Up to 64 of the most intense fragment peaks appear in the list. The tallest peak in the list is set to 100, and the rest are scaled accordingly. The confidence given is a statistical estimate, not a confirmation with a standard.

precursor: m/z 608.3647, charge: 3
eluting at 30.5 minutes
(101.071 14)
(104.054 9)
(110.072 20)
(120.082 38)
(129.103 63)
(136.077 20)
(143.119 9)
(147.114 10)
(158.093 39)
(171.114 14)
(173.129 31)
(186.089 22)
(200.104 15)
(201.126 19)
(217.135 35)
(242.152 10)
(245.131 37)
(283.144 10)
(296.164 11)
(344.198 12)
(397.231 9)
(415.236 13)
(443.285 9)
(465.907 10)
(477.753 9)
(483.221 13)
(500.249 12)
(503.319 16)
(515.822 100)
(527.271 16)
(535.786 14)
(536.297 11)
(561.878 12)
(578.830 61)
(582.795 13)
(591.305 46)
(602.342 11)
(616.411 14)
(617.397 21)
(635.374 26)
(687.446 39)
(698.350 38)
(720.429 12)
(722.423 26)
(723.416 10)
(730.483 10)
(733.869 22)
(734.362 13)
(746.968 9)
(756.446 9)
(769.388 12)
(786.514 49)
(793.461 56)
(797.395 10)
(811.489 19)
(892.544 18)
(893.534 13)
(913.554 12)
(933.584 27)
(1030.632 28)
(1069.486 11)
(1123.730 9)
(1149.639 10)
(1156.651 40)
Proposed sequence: QALAGLLPDDVLWRKK 90%
Mods: none; Chemical formula: C84H139N23O22; Calculated mass: 1822.0465 Da; Bond coverage: 7 of 15; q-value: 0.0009; Measured neutral mass: 1822.072 Da; Residues whose order the peaks leave open: Q1-A2, L3-A4, G5-L6, P8-V11, W13-K15
Peak identities: [(101.071, "a1"), (129.103, "y1-H2O"), (147.114, "y1"), (200.104, "b2"), (296.164, "b3-NH3"), (578.830, "y9 2+"), (617.397, "y4"), (635.374, "y10 2+"), (720.429, "y12 2+"), (730.483, "y5"), (1156.651, "y9")]
Probable co-eluting peptide: NAPFVALKGSLV (2+, m/z 608.36): b2 186.089, b3 283.144, y5 503.319, y6 616.411, y7 687.446, y8 786.514, y9 933.584, y10 1030.632

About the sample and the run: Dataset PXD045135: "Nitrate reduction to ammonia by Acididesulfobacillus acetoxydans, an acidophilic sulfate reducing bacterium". Sample organism: Acididesulfobacillus acetoxydans. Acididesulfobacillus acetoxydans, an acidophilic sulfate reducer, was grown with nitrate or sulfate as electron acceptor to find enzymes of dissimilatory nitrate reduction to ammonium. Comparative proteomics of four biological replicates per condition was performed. Conditions of this sample: strain: DSM 29876; material: cells; medium: anoxic basal medium with glycerol and yeast extract; time: mid-exponential phase; treatment: sulfate as electron acceptor (20 mM sulfate). Digested with trypsin. Precursors were fragmented using HCD; instrument: Orbitrap Exploris 480.